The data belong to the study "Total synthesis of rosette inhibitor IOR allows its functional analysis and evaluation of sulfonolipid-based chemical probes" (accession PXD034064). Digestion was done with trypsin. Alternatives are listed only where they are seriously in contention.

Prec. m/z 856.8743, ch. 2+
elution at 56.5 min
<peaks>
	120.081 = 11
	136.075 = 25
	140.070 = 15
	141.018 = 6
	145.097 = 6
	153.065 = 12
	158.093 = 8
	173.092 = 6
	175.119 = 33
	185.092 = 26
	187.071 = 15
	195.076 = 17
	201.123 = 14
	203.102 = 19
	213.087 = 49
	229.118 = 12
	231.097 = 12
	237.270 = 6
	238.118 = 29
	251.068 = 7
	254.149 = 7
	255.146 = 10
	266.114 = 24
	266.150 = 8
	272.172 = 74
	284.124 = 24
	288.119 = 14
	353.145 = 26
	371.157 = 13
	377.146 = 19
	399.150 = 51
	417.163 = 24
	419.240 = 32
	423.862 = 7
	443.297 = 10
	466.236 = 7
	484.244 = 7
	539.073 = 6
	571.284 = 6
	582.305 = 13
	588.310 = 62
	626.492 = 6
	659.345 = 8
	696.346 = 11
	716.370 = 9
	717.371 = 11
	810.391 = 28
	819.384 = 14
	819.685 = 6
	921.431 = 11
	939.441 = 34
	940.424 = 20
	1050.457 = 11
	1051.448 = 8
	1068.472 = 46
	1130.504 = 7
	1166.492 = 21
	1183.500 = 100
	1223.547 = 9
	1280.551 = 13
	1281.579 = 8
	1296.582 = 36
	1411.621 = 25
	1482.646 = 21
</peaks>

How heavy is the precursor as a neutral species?
That works out to 1711.734 Da: (m/z − 1.00728) × 2.

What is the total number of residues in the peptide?
A total of 14 residues.

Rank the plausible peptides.
- ETADIDEENNYFPR (confidence 0.99)

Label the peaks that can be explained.
120.081 imm F, 136.075 imm Y, 145.097 internal TA-CO, 158.093 y1-NH3, 173.092 internal TA, 175.119 y1, 187.071 internal AD, 201.123 internal DI-CO, 203.102 a2, 213.087 b2-H2O, 229.118 internal DI, 231.097 b2, 255.146 y2-NH3, 272.172 y2, 284.124 b3-H2O, 288.119 internal TAD, 399.150 b4-H2O, 417.163 b4, 419.240 y3, 582.305 y4, 696.346 y5, 810.391 y6, 921.431 y7-H2O, 939.441 y7, 1050.457 y8-H2O, 1051.448 y8-NH3, 1068.472 y8, 1166.492 y9-NH3, 1183.500 y9, 1296.582 y10, 1411.621 y11, 1482.646 y12